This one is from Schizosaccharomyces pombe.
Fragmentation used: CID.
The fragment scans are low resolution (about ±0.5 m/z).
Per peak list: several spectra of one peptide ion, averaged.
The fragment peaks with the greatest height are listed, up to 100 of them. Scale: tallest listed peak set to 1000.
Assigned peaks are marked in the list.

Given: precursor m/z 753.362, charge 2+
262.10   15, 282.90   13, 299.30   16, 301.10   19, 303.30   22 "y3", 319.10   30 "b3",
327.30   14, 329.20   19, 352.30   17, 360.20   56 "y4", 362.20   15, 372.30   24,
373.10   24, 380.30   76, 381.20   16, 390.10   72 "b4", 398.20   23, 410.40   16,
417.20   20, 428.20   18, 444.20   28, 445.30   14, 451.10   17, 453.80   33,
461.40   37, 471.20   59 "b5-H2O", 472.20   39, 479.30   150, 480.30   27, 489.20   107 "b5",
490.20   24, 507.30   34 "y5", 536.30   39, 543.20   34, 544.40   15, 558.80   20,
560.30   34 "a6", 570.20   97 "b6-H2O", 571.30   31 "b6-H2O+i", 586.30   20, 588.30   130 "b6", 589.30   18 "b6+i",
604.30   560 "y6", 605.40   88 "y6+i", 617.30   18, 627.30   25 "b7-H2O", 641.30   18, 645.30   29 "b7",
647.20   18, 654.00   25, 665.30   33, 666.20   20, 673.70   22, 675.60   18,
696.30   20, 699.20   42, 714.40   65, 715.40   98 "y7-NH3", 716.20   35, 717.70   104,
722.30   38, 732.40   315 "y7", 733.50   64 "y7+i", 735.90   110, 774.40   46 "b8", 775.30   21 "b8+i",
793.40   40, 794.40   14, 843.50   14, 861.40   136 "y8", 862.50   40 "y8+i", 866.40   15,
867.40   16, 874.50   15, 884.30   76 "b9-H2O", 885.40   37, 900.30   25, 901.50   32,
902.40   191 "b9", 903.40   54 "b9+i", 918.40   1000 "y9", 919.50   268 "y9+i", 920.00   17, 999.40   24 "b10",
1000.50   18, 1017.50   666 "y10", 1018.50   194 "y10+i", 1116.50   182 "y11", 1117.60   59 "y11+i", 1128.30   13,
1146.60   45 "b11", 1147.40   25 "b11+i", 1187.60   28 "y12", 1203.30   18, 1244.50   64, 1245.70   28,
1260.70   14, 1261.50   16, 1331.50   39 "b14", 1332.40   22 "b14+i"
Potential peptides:
#1 C(+57.02)TGAVVGEQPFGGAR (firm, 99%)
Mods: carbamidomethylation on C1; Monoisotopic mass: 1504.7093 Da; Bond coverage: 11 of 14; From protein: Probable delta-1-pyrroline-5-carboxylate dehydrogenase (SPBC24C6.04, O74766); Taxon: Schizosaccharomyces pombe